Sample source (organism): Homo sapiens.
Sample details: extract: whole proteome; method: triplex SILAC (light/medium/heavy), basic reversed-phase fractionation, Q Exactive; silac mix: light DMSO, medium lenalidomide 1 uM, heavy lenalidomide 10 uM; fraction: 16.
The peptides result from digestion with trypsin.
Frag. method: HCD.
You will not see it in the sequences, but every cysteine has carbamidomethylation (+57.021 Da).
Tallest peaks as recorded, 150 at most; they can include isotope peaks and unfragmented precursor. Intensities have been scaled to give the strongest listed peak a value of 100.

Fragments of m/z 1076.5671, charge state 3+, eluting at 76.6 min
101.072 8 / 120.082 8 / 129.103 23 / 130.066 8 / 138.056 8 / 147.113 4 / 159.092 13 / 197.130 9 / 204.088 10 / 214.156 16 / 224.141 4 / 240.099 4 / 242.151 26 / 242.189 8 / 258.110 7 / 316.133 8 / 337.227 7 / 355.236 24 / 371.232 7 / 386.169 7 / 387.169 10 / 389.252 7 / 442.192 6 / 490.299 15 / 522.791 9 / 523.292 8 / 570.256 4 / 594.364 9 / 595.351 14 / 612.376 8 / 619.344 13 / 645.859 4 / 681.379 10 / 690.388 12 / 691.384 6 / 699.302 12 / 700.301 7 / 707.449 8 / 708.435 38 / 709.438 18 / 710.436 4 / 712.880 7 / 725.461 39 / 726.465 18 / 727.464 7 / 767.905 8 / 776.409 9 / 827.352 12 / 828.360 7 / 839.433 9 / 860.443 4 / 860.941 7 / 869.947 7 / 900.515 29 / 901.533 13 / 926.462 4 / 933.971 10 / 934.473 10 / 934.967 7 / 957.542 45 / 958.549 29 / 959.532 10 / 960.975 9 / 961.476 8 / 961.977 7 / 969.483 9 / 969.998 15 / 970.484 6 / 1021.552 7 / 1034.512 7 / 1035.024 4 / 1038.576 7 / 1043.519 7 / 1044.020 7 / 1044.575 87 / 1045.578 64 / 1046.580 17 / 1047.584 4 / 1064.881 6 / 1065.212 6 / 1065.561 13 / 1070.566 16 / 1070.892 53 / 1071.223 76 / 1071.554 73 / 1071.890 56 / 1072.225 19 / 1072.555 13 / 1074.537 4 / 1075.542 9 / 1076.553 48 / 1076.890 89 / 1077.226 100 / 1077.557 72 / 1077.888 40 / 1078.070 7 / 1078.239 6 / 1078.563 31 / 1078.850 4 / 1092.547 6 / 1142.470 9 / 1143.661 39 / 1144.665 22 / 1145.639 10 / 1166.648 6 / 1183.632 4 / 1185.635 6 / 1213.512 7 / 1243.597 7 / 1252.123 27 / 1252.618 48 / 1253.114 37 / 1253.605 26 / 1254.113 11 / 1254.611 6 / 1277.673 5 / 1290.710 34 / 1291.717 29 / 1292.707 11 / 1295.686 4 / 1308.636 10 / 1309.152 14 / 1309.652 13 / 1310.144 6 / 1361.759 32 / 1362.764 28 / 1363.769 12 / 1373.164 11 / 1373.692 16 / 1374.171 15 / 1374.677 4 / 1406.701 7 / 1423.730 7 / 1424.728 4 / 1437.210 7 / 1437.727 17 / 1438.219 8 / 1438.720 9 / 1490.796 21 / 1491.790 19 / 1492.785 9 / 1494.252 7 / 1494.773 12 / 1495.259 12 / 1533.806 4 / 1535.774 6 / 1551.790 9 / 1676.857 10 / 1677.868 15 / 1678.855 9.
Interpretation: QLLKELPSEQQEQWEAFVSGPLAETNKK
Estimated confidence: very high
Modified residues: none
Formula: C144H227N37O47
Monoisotopic mass: 3226.6510 Da
Precursor mass error: +8.8 ppm
Explained intensity: 65%
From protein: Serine/threonine-protein phosphatase 6 regulatory subunit 1 (PPP6R1, Q9UPN7)
Location: 489-516
Species: Homo sapiens
Precursor neutral mass: 3226.679 Da
Peaks accounted for: 101.072: a(1) | 120.082: F immonium | 129.103: y(1)-H2O | 147.113: y(1) | 159.092: W immonium | 214.156: a(2) | 224.141: b(2)-H2O | 240.099: int(EQ-H2O) | 242.151: b(2) | 242.189: int(LK) | 258.110: int(EQ) | 316.133: int(WE) | 337.227: b(3)-H2O | 355.236: b(3) | 371.232: int(LKE) | 386.169: int(EQQ) | 387.169: int(WEA) | 389.252: y(3) | 442.192: int(PSEQ) | 490.299: y(4) | 522.791: y(10)++ | 523.292: y(10)++ isotope | 570.256: int(PSEQQ) | 594.364: b(5)-H2O | 595.351: b(5)-NH3 | 612.376: b(5) | 619.344: y(5) | 645.859: y(12)++ | 681.379: y(13)++ | 690.388: y(6) | 699.302: int(PSEQQE) | 700.301: int(PSEQQE) isotope | 707.449: b(6)-H2O | 708.435: b(6)-NH3 | 709.438: b(6)-NH3 isotope | 710.436: b(6)-NH3 2nd isotope | 725.461: b(6) | 726.465: b(6) isotope | 727.464: b(6) 2nd isotope | 767.905: b(13)-NH3++ | 776.409: b(13)++ | 860.443: b(14)-H2O++ | 860.941: b(14)-NH3++ | 900.515: y(8) | 933.971: b(15)++ | 934.473: b(15)++ isotope | 934.967: b(15)++ 2nd isotope | 957.542: y(9) | 958.549: y(9) isotope | 960.975: b(16)-NH3++ | 961.476: b(16)-NH3++ isotope | 961.977: b(16)-NH3++ 2nd isotope | 969.483: b(16)++ | 1021.552: b(9)-NH3 | 1034.512: b(17)-NH3++ | 1038.576: b(9) | 1044.575: y(10) | 1045.578: y(10) isotope | 1046.580: y(10) 2nd isotope | 1047.584: y(10) 3rd isotope | 1070.566: precursor-H2O+++ | 1070.892: precursor-NH3+++ | 1071.223: precursor-NH3+++ isotope | 1071.554: precursor-NH3+++ 2nd isotope | 1071.890: precursor-NH3+++ 3rd isotope | 1092.547: b(18)++ | 1143.661: y(11) | 1144.665: y(11) isotope | 1166.648: b(10) | 1243.597: y(22)-NH3++ | 1252.123: y(22)++ | 1252.618: y(22)++ isotope | 1253.114: y(22)++ 2nd isotope | 1277.673: b(11)-NH3 | 1290.710: y(12) | 1291.717: y(12) isotope | 1308.636: y(23)++ | 1361.759: y(13) | 1362.764: y(13) isotope | 1363.769: y(13) 2nd isotope | 1373.164: y(24)++ | 1406.701: b(12)-NH3 | 1423.730: b(12) | 1424.728: b(12) isotope | 1437.210: y(25)++ | 1490.796: y(14) | 1491.790: y(14) isotope | 1492.785: y(14) 2nd isotope | 1533.806: b(13)-H2O | 1551.790: b(13) | 1676.857: y(15) | 1677.868: y(15) isotope